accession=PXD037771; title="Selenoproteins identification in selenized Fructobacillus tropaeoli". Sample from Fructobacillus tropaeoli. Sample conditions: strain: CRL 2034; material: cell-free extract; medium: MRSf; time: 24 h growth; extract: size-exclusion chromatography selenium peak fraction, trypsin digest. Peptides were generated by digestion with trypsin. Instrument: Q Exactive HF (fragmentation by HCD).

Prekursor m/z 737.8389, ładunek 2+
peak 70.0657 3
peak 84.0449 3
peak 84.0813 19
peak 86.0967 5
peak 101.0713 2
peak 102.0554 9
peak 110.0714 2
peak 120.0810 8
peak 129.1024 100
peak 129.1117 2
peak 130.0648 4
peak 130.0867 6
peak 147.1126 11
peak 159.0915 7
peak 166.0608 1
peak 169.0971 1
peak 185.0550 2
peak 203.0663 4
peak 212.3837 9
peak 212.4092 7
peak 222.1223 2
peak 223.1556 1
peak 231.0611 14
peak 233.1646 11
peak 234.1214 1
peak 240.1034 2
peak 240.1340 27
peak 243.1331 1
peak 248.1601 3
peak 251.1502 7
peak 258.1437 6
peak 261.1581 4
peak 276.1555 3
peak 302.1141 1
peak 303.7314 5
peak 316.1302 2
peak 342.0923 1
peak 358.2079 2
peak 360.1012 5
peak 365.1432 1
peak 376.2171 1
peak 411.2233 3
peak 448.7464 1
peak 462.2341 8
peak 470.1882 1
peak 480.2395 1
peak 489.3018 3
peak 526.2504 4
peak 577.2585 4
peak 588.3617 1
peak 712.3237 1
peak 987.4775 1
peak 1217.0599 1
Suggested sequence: DDEKPALEDWEK
Conf.: confident
Close rivals: none
Elemental formula: C64H95N15O25 | Monoisotopic mass: 1473.6624 Da | Intensity explained: 65% | Bonds covered: 7 of 11 | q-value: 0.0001 | Protein's organism: Fructobacillus tropaeoli | Observed mass: 1473.663 Da
Peak annotations:
immonium P: 70.0657
immonium E-H2O: 84.0449
immonium K-NH3: 84.0813
immonium L/I: 86.0967
immonium E: 102.0554
y1-H2O: 129.1024
y1-NH3: 130.0867
y1: 147.1126
immonium W: 159.0915
a2: 203.0663
b2: 231.0611
y2-H2O: 258.1437
y2: 276.1555
b3-H2O: 342.0923
b3: 360.1012
internal PALE: 411.2233
y3: 462.2341
b4-H2O: 470.1882
internal PALED: 526.2504
y4: 577.2585
y8: 987.4775